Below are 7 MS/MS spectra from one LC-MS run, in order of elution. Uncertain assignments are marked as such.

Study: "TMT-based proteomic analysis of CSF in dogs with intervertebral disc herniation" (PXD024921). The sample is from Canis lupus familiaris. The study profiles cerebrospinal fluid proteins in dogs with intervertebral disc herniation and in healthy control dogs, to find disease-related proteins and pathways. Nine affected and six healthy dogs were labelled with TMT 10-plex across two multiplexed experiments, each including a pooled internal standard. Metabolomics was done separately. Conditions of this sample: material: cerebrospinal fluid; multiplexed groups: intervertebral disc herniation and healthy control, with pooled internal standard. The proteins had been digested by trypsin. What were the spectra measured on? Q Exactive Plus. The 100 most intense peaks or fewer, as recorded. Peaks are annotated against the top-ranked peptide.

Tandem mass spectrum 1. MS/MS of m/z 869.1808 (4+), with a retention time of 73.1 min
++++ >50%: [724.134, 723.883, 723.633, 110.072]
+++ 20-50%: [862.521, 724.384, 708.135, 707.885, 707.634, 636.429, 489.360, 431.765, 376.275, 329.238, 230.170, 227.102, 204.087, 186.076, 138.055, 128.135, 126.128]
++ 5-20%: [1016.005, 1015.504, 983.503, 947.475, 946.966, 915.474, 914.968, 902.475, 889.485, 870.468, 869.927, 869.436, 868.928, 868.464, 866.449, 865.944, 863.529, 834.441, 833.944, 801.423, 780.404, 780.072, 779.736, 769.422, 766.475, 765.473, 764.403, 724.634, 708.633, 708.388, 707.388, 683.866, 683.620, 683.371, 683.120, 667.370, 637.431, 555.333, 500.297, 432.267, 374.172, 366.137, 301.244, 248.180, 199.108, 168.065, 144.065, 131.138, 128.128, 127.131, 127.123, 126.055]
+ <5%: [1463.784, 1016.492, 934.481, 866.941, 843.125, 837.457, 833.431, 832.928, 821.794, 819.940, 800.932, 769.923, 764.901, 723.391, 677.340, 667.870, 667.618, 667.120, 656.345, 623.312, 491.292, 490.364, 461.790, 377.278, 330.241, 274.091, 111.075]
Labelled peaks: y1 +K(+229.16) = 376.275, y2 +L = 489.360, y3 +F = 636.429, y4 +E = 765.473, y5 +P = 862.521, y5++ = 431.765, y6++ +H = 500.297, b1 +(+229.16)-V = 329.238, b3 +PE = 555.333, b12++ = 764.403, b13++ +H = 832.928, y6-H2O++ = 491.292, a1 = 301.244, HexNAc fragment = 138.055, HexNAc fragment = 144.065, HexNAc-2H2O = 168.065, HexNAc-H2O = 186.076, HexNAc = 204.087, NeuAc-H2O = 274.091, HexHexNAc = 366.137, Y1++++ = 683.120, PE-CO internal = 199.108, PE internal = 227.102, PEF internal = 374.172, immonium H = 110.072, tag ion = 230.170, reporter = 126.128, reporter = 127.123, reporter = 127.131, reporter = 128.128, reporter = 128.135, reporter = 131.138, immonium H isotope = 111.075, b1 isotope = 330.241, y1 isotope = 377.278, y5++ isotope = 432.267, y2 isotope = 490.364, y3 isotope = 637.431, Y1++++ isotope = 683.371, Y1++++ 2nd isotope = 683.620, Y1++++ 3rd isotope = 683.866, b12++ isotope = 764.901, y4 isotope = 766.475, b13++ isotope = 833.431, y5 isotope = 863.529
Interpretation: (+229.16)-VPEARPSSM(+15.99)VVEHPEFLK(+229.16) plus O-linked sugar of composition HexNAc1Hex1NeuAc2 (+947.323 Da), site not determined (high, 90%)
Neutral mass: 3472.694 Da

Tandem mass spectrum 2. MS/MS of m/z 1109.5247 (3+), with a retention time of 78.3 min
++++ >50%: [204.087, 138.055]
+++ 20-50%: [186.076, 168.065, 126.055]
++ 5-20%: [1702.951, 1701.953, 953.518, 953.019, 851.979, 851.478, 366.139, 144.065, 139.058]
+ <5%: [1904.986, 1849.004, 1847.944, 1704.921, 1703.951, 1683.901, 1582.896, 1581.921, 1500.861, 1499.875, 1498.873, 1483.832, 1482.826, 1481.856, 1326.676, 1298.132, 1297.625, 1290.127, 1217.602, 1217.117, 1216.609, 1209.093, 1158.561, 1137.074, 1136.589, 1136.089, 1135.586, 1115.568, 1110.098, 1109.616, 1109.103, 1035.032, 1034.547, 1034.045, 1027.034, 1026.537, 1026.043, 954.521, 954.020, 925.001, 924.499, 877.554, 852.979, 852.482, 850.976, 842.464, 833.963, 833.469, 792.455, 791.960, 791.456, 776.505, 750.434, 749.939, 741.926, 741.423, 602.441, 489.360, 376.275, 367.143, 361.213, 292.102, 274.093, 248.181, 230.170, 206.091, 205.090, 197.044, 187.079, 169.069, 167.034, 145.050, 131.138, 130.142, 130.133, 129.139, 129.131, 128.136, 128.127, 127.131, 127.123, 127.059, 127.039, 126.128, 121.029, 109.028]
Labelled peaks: y1 +K(+229.16) = 376.275, b1 +(+229.16)-M = 361.213, HexNAc fragment = 138.055, HexNAc fragment = 144.065, HexNAc-2H2O = 168.065, HexNAc-H2O = 186.076, HexNAc = 204.087, HexHexNAc = 366.139, Y0++ = 749.939, Y1++ = 851.478, Y2++ = 953.019, Y3++ = 1034.045, Y0 = 1498.873, Y1 = 1701.953, tag ion = 230.170, reporter = 126.128, reporter = 127.123, reporter = 127.131, reporter = 128.127, reporter = 128.136, reporter = 129.131, reporter = 129.139, reporter = 130.133, reporter = 130.142, reporter = 131.138, HexNAc fragment isotope = 139.058, HexNAc-2H2O isotope = 169.069, HexNAc-H2O isotope = 187.079, HexNAc isotope = 205.090, HexNAc 2nd isotope = 206.091, HexHexNAc isotope = 367.143, Y1++ isotope = 851.979, Y1++ 2nd isotope = 852.482, Y1++ 3rd isotope = 852.979, Y2++ isotope = 953.518, Y2++ 2nd isotope = 954.020, Y2++ 3rd isotope = 954.521, Y3++ isotope = 1034.547, Y0 isotope = 1499.875, Y1 isotope = 1702.951, Y1 2nd isotope = 1703.951
Interpretation: (+229.16)-MFN(+1825.66)TSSLLK(+229.16) via the M+2 peak (high, 90%)
Neutral mass: 3325.552 Da (M+2 peak)
Residues whose order the peaks leave open: F2-L8

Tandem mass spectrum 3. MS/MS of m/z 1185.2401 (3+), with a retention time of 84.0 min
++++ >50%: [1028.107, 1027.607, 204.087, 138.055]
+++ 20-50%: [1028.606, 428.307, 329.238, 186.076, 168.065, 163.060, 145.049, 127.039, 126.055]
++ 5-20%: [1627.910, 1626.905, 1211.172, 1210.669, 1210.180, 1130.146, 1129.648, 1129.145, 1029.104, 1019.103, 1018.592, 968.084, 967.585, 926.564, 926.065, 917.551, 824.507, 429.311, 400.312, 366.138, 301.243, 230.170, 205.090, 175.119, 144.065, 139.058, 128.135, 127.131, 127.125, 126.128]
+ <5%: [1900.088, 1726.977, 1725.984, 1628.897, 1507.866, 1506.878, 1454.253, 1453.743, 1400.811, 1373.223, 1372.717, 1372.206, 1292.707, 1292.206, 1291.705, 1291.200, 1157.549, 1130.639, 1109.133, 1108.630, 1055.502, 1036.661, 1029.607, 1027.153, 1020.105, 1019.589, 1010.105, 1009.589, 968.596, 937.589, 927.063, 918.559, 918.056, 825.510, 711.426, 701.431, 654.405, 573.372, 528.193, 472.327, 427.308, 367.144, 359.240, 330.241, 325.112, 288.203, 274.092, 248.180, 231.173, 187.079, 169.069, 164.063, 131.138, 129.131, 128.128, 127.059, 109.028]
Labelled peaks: y1 +R = 175.119, y2 +I = 288.203, y3 +A = 359.240, y4 +L = 472.327, y5 +T = 573.372, y6 +Q = 701.431, b1 +(+229.16)-V = 329.238, b2 +V = 428.307, b4 +PE = 654.405, b5 +G = 711.426, b6 +I = 824.507, b7 +L = 937.589, b8 +V = 1036.661, a1 = 301.243, a2 = 400.312, HexNAc fragment = 138.055, HexNAc fragment = 144.065, HexNAc-2H2O = 168.065, HexNAc-H2O = 186.076, HexNAc = 204.087, HexHexNAc = 366.138, Hex2HexNAc = 528.193, Y0++ = 926.065, Y2++ = 1129.145, Y3++ = 1210.180, Y4++ = 1291.200, tag ion = 230.170, reporter = 126.128, reporter = 127.125, reporter = 127.131, reporter = 128.128, reporter = 128.135, reporter = 129.131, reporter = 131.138, HexNAc fragment isotope = 139.058, HexNAc-2H2O isotope = 169.069, HexNAc-H2O isotope = 187.079, HexNAc isotope = 205.090, tag ion isotope = 231.173, b1 isotope = 330.241, HexHexNAc isotope = 367.144, b2 isotope = 429.311, b6 isotope = 825.510, Y0++ isotope = 926.564, Y0++ 2nd isotope = 927.063, Y2++ isotope = 1129.648, Y2++ 2nd isotope = 1130.146, Y2++ 3rd isotope = 1130.639, Y4++ isotope = 1291.705, Y4++ 2nd isotope = 1292.206, Y4++ 3rd isotope = 1292.707
Interpretation: (+229.16)-VVPEGILVN(+1702.58)QTLAIR (high, 90%)
Neutral mass: 3552.698 Da
Residues whose order the peaks leave open: P3-E4

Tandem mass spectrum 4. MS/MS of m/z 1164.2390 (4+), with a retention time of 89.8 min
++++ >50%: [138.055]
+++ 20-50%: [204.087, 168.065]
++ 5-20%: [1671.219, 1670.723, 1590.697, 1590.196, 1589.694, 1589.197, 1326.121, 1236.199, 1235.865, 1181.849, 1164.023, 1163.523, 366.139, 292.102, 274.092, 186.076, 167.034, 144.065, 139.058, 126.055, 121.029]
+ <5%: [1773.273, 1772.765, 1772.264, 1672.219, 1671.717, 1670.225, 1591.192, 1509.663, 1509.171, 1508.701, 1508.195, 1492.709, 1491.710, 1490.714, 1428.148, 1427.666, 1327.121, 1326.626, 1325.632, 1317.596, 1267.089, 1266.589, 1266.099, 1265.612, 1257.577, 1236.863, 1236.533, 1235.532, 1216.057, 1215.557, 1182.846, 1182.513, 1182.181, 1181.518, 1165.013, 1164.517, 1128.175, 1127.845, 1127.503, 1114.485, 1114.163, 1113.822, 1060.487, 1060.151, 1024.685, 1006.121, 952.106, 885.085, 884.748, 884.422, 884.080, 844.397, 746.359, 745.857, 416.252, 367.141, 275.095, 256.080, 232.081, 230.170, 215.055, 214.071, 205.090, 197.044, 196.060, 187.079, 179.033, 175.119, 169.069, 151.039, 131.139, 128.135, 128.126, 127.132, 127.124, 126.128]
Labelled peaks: no assignments
Interpretation: unknown
Neutral mass: 4652.927 Da

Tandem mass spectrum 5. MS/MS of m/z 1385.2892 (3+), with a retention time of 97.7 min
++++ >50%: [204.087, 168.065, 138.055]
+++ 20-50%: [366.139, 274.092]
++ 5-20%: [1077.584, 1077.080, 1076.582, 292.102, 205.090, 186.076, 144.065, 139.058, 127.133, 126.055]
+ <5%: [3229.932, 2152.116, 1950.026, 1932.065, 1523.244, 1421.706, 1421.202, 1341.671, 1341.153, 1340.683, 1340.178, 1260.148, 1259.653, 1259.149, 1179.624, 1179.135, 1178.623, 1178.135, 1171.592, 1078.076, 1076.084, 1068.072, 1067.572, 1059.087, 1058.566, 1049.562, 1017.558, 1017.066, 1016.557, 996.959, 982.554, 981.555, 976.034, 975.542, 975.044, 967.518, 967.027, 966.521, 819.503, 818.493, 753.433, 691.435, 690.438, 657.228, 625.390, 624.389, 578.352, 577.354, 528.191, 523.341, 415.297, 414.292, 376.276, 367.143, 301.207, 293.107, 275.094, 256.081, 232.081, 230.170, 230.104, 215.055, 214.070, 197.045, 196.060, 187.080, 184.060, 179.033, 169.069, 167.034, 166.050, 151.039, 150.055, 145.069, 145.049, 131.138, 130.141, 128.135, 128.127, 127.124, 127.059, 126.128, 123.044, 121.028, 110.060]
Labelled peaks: y1 +K(+229.16) = 376.276, y2 +F = 523.341, y3 +T = 624.389, y4 +E = 753.433, b1 +(+229.16)-A = 301.207, b2 +L = 414.292, b3 +Y = 577.354, b4 +L = 690.438, b5 +Q = 818.493, b6 +Y = 981.555, HexNAc fragment = 138.055, HexNAc fragment = 144.065, HexNAc-2H2O = 168.065, HexNAc-H2O = 186.076, HexNAc = 204.087, NeuAc-H2O = 274.092, NeuAc = 292.102, HexHexNAc = 366.139, HexHexNAcNeuAc = 657.228, Y0++ = 975.044, Y1++ = 1076.582, Y2++ = 1178.135, Y3++ = 1259.149, Y4++ = 1340.178, tag ion = 230.170, reporter = 126.128, reporter = 127.124, reporter = 127.133, reporter = 128.127, reporter = 128.135, reporter = 130.141, reporter = 131.138, HexNAc fragment isotope = 139.058, HexNAc fragment isotope = 145.069, HexNAc-2H2O isotope = 169.069, HexNAc-H2O isotope = 187.080, HexNAc isotope = 205.090, NeuAc-H2O isotope = 275.094, NeuAc isotope = 293.107, HexHexNAc isotope = 367.143, b2 isotope = 415.297, b3 isotope = 578.352, y3 isotope = 625.390, b4 isotope = 691.435, b5 isotope = 819.503, Y0++ isotope = 975.542, b6 isotope = 982.554, Y1++ isotope = 1077.080, Y1++ 2nd isotope = 1077.584, Y3++ isotope = 1259.653, Y3++ 2nd isotope = 1260.148, Y4++ isotope = 1340.683
Interpretation: (+229.16)-ALYLQYTN(+2204.77)ETFK(+229.16) (high, 90%)
Neutral mass: 4152.846 Da
Residues whose order the peaks leave open: T7-N8

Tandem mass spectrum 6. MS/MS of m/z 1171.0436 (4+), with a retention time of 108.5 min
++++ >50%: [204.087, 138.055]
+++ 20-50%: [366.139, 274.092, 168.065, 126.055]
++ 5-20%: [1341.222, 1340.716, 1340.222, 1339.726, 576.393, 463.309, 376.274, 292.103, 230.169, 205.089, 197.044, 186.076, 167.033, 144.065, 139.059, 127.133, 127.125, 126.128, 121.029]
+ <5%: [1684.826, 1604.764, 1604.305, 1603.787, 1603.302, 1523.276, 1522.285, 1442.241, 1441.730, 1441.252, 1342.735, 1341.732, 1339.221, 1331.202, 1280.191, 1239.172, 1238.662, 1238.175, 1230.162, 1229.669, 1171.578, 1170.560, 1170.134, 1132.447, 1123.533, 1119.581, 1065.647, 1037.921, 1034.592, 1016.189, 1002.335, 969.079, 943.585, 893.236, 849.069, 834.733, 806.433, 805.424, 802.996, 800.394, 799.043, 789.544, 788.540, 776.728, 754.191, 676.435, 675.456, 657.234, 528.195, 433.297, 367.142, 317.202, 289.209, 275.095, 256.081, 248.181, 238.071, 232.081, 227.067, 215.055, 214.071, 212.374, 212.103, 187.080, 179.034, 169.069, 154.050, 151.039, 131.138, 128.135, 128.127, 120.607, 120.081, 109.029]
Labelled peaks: y1 +K(+229.16) = 376.274, y2 +S = 463.309, y3 +L = 576.393, y4 +V = 675.456, y5 +L = 788.540, y7 +NY = 1065.647, y9 +NY = 1342.735, b1 +(+229.16)-S = 317.202, b5 = 805.424, a1 = 289.209, HexNAc fragment = 138.055, HexNAc fragment = 144.065, HexNAc-2H2O = 168.065, HexNAc-H2O = 186.076, HexNAc = 204.087, NeuAc-H2O = 274.092, NeuAc = 292.103, HexHexNAc = 366.139, Hex2HexNAc = 528.195, HexHexNAcNeuAc = 657.234, Y0++ = 1238.175, Y1++ = 1339.726, Y2++ = 1441.252, Y3++ = 1522.285, Y4++ = 1603.302, tag ion = 230.169, reporter = 126.128, reporter = 127.125, reporter = 127.133, reporter = 128.127, reporter = 128.135, reporter = 131.138, HexNAc fragment isotope = 139.059, HexNAc-2H2O isotope = 169.069, HexNAc-H2O isotope = 187.080, HexNAc isotope = 205.089, NeuAc-H2O isotope = 275.095, HexHexNAc isotope = 367.142, y5 isotope = 789.544, b5 isotope = 806.433, Y1++ isotope = 1340.222, Y1++ 2nd isotope = 1340.716, Y1++ 3rd isotope = 1341.222
Interpretation: (+229.16)-SPYIDN(+2204.77)ITNYNYLVLSK(+229.16) via the M+1 peak (high, 90%)
Neutral mass: 4680.145 Da (M+1 peak)
Residues whose order the peaks leave open: P2-D5, N6-T8, N9-Y10, N11-Y12

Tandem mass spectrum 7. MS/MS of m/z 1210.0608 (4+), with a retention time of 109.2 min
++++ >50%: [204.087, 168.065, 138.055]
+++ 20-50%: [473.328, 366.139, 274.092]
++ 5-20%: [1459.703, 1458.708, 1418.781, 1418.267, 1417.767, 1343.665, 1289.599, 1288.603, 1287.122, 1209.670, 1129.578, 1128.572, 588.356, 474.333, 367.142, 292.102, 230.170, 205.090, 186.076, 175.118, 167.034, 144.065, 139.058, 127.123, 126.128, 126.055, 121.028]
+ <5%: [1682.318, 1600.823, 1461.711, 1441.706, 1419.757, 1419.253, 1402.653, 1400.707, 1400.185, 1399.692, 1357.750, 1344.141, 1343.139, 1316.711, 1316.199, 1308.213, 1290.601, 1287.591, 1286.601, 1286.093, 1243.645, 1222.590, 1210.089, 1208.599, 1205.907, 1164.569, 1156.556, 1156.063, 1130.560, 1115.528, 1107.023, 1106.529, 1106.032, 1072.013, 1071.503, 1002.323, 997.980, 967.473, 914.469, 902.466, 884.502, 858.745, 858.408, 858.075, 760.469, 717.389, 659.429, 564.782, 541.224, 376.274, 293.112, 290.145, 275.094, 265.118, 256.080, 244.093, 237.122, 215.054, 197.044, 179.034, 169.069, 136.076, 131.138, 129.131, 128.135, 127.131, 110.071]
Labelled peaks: y1 +K(+229.16) = 376.274, y2 +P = 473.328, y4 +SV = 659.429, y5 +T = 760.469, b6 = 884.502, b9 +MLD = 1243.645, HexNAc fragment = 138.055, HexNAc fragment = 144.065, HexNAc-2H2O = 168.065, HexNAc-H2O = 186.076, HexNAc = 204.087, NeuAc-H2O = 274.092, NeuAc = 292.102, HexHexNAc = 366.139, Y0++ = 1316.199, Y1++ = 1417.767, tag ion = 230.170, reporter = 126.128, reporter = 127.123, reporter = 127.131, reporter = 128.135, reporter = 129.131, reporter = 131.138, HexNAc fragment isotope = 139.058, HexNAc-2H2O isotope = 169.069, HexNAc isotope = 205.090, NeuAc-H2O isotope = 275.094, HexHexNAc isotope = 367.142, y2 isotope = 474.333, Y0++ isotope = 1316.711, Y1++ isotope = 1418.267, Y1++ 2nd isotope = 1418.781
Interpretation: (+229.16)-GLQQLDMLDLSN(+2204.77)NSLTSVPK(+229.16) via the M+1 peak (high, 90%)
Neutral mass: 4836.214 Da (M+1 peak)
Residues whose order the peaks leave open: G1-D6, M7-D9, L10-L15, S17-V18